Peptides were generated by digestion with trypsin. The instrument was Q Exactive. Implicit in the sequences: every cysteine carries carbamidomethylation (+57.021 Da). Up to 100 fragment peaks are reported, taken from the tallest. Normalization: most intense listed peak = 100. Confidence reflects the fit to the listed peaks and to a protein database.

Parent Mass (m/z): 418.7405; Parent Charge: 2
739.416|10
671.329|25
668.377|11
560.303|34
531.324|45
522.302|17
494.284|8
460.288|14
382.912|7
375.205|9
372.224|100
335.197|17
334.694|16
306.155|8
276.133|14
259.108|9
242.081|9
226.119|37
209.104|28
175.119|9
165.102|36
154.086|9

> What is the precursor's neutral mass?
835.466 Da, calculated as (m/z − 1.00728) × 2.

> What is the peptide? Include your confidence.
{"PAHAVVSR": 0.99}

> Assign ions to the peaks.
175.119 → y1
306.155 → b3
334.694 → y6++
460.288 → y4
531.324 → y5
668.377 → y6
739.416 → y7

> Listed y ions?
y1, y4, y5, y6 and y7.